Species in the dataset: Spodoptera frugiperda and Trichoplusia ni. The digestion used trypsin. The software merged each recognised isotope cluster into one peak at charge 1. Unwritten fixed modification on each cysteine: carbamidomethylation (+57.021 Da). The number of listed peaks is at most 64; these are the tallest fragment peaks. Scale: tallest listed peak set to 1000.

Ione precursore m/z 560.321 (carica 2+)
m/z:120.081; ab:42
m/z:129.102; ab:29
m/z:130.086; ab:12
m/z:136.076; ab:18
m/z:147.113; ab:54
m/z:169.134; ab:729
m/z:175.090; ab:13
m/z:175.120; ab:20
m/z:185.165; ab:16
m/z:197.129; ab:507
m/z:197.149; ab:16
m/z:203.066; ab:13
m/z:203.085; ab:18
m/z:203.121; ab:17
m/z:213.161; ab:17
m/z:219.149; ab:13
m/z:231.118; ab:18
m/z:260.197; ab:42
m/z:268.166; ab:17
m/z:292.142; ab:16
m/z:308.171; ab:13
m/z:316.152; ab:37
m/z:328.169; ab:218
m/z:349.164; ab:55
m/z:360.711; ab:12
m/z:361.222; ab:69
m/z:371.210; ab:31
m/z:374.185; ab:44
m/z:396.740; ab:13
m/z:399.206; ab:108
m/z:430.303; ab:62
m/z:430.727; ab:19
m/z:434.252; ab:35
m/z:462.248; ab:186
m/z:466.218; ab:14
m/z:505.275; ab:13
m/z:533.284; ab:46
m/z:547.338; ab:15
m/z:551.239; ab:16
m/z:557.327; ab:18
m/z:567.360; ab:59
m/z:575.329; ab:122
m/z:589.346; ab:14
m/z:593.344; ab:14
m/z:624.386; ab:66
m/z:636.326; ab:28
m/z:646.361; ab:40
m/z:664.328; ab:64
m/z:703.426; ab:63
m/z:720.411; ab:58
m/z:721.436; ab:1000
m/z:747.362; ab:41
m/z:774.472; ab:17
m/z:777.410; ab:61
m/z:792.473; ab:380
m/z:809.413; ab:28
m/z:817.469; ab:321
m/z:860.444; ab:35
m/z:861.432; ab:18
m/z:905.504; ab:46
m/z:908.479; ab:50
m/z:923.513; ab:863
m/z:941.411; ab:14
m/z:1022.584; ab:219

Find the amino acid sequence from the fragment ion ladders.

Taking the precursor at m/z 560.321 with its charge of 2+, we get a neutral mass of 1118.627 Da.

Here is the y series, read from the C-terminus and starting from water plus a proton (19.018):
y1 147.113: +128.095 = K
y2 260.197: +113.084 = L/I
y4 430.303: +170.106 = possibly A + V, or G + L/I
y5 567.360: +137.057 = H
y6 624.386: +57.026 = G
y7 721.436: +97.050 = P
y8 792.473: +71.037 = A
y9 923.513: +131.040 = M
y10 1022.584: +99.071 = V
Step from the last y ion to MH+: 97.05 = P

Reading from the N-terminal end, the b series starts at a proton (1.007):
b2 197.129: +196.122 = possibly P + V
b3 328.169: +131.040 = M
b4 399.206: +71.037 = A
b(n) 747.362: +348.156 = a gap (residues unknown)
b(n) 860.444: +113.082 = L/I
From: last b ion; to: whole peptide (MH+ - H2O); difference: 241.18 = possibly K + L/I

From b 747.362, y 430.303 and the neutral mass: 57.02 = G

matched_peptide = PVMAPGHGIIK; calculated_mass = 1118.627 Da. The ladders do not distinguish L from I.

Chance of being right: 0.99
Annotated peaks:
129.102: y1-H2O
130.086: y1-NH3
147.113: y1
169.134: a2
175.090: internal-MA-CO
197.129: b2
203.085: internal-MA
203.121: internal-VM-CO
231.118: internal-VM
260.197: y2
292.142: internal-PGH
308.171: internal-HGI
328.169: b3
349.164: internal-PGHG
361.222: y7²⁺
371.210: a4
374.185: b8²⁺
396.740: y8²⁺
399.206: b4
430.303: y4
430.727: b9²⁺
462.248: internal-PGHGI
567.360: y5
575.329: internal-PGHGII
624.386: y6
721.436: y7
747.362: b8
792.473: y8
860.444: b9
923.513: y9
1022.584: y10